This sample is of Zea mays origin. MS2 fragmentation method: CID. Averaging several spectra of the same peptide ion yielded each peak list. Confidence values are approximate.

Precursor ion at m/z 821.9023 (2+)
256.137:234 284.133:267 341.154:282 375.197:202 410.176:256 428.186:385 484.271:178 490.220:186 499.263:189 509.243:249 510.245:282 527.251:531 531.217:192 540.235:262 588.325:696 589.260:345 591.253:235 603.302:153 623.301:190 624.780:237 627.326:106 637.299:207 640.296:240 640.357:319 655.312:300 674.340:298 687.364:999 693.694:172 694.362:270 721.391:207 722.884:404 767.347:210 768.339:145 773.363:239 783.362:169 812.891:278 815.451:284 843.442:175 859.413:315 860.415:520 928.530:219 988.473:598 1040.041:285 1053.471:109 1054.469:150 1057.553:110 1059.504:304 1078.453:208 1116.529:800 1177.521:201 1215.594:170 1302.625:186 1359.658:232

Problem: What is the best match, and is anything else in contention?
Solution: PWGSVGAGAWALDAER
Confidence: 99%

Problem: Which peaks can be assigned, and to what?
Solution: a2 = 256.137; b2 = 284.133; b3 = 341.154; y3 = 375.197; b4-H2O = 410.176; b4 = 428.186; y4 = 490.220; a5 = 499.263; b5-H2O = 509.243; b5 = 527.251; y5 = 603.302; b7-H2O = 637.299; b7 = 655.312; y6 = 674.340; y15++ = 773.363; b9 = 783.362; precursor-H2O++ = 812.891; y7 = 860.415; y9 = 988.473; y10 = 1059.504; y11 = 1116.529; y12 = 1215.594; y13 = 1302.625; y14 = 1359.658

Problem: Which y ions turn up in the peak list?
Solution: y3, y4, y5, y6, y7, y9, y10, y11, y12, y13, y14 and y15.

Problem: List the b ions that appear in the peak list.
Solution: b2, b3, b4, b5, b7 and b9.